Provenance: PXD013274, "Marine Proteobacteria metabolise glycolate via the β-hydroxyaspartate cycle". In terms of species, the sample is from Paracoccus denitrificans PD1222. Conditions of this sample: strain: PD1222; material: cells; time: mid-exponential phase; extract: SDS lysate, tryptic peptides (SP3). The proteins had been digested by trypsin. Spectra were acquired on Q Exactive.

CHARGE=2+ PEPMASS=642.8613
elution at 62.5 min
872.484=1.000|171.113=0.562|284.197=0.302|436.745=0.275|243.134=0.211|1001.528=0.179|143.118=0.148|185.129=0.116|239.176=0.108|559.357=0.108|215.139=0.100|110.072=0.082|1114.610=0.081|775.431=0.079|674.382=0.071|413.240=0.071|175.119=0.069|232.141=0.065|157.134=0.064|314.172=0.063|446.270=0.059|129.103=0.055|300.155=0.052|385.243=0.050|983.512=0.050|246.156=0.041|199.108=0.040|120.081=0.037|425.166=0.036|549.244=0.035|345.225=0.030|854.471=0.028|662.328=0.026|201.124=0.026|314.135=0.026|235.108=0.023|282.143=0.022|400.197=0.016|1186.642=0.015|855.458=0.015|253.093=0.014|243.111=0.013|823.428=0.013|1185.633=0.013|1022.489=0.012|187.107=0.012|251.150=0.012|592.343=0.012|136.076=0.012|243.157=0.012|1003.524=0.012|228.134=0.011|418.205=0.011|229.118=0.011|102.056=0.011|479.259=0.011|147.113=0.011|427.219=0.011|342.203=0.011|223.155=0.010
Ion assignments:
175.12: y1+
246.16: y2+
345.23: y3+
446.27: y4+
559.36: y5+
674.38: y6+
775.43: y7+
872.48: y8+
436.75: y8++
1001.53: y9+
1114.61: y10+
171.11: b2+
284.20: b3+
413.24: b4+
854.47: y8-H2O+
855.46: y8-NH3+
983.51: y9-H2O+
143.12: a2+
385.24: a4+
157.13: int AL-CO
185.13: int AL
199.11: int PT
201.12: int TV
215.14: int LT
229.12: int DL
243.13: int LE
314.14: int PTD
314.17: int ALE
427.22: int PTDL
102.06: imm(E)
Suggested sequence: VALEPTDLTVAR [99%]
Monoisotopic mass: 1283.7085 Da; Explained intensity: 83%; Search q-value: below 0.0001; Protein: Glycine cleavage T protein (Aminomethyl transferase) (Pden_0731, A1AZZ9); Measured neutral mass: 1283.708 Da; Order not shown by the fragments: V1-A2
Further peaks fit a co-eluting peptide: LLDHIKPDVVHIMADGR/3 at m/z 643.68, with y2+ 232.14, b3+ 342.20, y4+ 418.21, b4+ 479.26, y5+ 549.24, b5+ 592.34, y6+ 662.33